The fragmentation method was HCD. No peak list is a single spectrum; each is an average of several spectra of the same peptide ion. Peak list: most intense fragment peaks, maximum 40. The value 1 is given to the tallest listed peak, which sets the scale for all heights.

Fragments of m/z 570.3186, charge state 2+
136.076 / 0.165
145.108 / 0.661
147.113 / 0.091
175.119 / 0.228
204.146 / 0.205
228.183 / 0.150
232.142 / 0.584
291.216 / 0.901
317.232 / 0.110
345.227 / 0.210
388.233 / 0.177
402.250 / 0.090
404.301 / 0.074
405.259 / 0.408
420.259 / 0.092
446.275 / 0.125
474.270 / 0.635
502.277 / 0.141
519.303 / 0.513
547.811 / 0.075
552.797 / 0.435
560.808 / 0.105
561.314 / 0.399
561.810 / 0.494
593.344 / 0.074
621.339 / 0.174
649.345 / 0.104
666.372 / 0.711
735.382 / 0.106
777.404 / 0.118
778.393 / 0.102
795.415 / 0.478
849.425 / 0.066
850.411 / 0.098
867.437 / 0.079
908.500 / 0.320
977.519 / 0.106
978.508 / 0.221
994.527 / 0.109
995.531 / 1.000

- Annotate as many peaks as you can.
  291.216 -> y1 +K(itraq4); 405.259 -> y2 +N; 519.303 -> y3 +N; 666.372 -> y4 +F; 795.415 -> y5 +E; 908.500 -> y6 +I; 232.142 -> b1 +(itraq4)-S; 345.227 -> b2 +I; 474.270 -> b3 +E; 621.339 -> b4 +F; 735.382 -> b5 +N; 849.425 -> b6 +N; 388.233 -> y2-NH3; 502.277 -> y3-NH3; 649.345 -> y4-NH3; 777.404 -> y5-H2O; 778.393 -> y5-NH3; 204.146 -> a1; 317.232 -> a2; 446.275 -> a3; 593.344 -> a4; 561.314 -> precursor-H2O^2+; 561.810 -> precursor-NH3^2+; 145.108 -> cleaved tag

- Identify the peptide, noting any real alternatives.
  (itraq4)-SIEFNNK(itraq4) (confident)

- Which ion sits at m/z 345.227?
  m/z 345.227 represents b2, namely the first 2 residues (SI), charge 1+.

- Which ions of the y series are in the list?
  y1, y2, y3, y4, y5 and y6.

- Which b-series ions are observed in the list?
  b1, b2, b3, b4, b5 and b6.